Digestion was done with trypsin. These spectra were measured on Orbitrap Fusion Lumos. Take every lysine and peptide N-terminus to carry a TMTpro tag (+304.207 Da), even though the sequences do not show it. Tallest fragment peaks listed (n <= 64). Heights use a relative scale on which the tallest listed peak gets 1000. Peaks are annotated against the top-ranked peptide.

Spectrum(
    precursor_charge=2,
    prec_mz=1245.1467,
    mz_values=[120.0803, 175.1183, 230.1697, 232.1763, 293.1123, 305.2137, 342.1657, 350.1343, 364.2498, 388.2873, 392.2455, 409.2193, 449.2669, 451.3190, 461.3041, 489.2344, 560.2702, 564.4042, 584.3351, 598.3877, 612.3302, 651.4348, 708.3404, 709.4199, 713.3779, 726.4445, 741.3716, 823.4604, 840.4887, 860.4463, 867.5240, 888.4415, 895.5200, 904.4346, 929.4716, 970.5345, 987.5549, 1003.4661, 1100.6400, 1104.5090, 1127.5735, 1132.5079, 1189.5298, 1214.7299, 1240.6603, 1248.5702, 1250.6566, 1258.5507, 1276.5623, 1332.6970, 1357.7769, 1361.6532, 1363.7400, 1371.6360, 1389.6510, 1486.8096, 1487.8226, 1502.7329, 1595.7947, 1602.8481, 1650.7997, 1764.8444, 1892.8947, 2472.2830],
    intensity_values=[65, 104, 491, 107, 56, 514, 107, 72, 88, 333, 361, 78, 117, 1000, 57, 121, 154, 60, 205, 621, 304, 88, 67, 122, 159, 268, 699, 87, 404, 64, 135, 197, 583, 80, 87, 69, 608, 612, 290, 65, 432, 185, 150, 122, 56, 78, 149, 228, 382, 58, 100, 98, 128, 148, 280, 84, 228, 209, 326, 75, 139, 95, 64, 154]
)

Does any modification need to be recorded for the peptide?
None.

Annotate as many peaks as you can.
451.32 -> y1; 598.39 -> y2; 726.44 -> y3; 840.49 -> y4; 987.55 -> y5; 1100.64 -> y6; 1357.78 -> y9; 1486.81 -> y10; 392.25 -> b1; 449.27 -> b2; 612.33 -> b3; 741.37 -> b4; 888.44 -> b5; 1003.47 -> b6; 1132.51 -> b7; 1189.53 -> b8; 1276.56 -> b9; 1389.65 -> b10; 1502.73 -> b11; 709.42 -> y3-NH3; 823.46 -> y4-NH3; 970.53 -> y5-NH3; 1258.55 -> b9-H2O; 1371.64 -> b10-H2O; 364.25 -> a1; 584.34 -> a3; 713.38 -> a4; 860.45 -> a5; 1104.51 -> a7; 1248.57 -> a9; 1361.65 -> a10; 293.11 -> int YE; 350.13 -> int GYE; 120.08 -> immonium F; 305.21 -> cleaved tag

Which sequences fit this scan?
SGYEFDEGSIIFNQFK, probability 0.99

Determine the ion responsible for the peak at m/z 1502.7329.
m/z 1502.7329 = b11; the first 11 residues (SGYEFDEGSII), charge 1+.

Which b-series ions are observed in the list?
b1, b2, b3, b4, b5, b6, b7, b8, b9, b10 and b11.

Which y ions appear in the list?
y1, y2, y3, y4, y5, y6, y9 and y10.